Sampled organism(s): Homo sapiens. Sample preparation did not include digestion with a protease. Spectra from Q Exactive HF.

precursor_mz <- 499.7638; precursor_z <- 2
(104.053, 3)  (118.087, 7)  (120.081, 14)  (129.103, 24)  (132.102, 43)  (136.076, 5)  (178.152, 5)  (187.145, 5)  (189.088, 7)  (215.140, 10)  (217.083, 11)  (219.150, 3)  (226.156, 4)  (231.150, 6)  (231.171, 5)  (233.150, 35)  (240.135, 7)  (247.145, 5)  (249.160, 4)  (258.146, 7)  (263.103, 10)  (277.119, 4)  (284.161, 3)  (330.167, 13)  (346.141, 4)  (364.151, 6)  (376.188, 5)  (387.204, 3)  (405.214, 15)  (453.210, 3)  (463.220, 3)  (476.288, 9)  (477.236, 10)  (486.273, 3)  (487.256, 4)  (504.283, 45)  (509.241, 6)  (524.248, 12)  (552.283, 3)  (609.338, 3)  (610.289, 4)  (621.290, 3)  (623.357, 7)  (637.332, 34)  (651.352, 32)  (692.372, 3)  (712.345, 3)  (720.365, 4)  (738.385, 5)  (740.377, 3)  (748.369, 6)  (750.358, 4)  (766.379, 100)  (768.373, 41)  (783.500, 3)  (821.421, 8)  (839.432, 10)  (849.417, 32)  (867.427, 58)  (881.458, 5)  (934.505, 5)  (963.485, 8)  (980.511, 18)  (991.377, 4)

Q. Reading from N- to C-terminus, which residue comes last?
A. Leucine or isoleucine, written L/I.

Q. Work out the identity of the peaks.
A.
120.08: immonium F
132.10: y1
189.09: internal-DT-28
215.14: y2-18
217.08: internal-DT
219.15: internal-FV-28
233.15: y2
240.14: b2-18
247.15: internal-FV
258.15: b2
263.10: internal-FD
277.12: internal-EF
330.17: y3-18
346.14: internal-FDT-18
364.15: internal-FDT
376.19: internal-EFV
387.20: b3-18
405.21: b3
463.22: internal-VFDT
476.29: a4
477.24: y4-18
486.27: b4-18
487.26: b4-17
504.28: b4
509.24: internal-FVFD
623.36: a5
651.35: b5
738.39: a6
748.37: b6-18
766.38: b6
839.43: a7
849.42: b7-18
867.43: b7

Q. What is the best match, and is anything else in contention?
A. KEFVFDTI - 99%

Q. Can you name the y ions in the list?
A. y1 and y2.

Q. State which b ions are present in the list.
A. b2, b3, b4, b5, b6 and b7.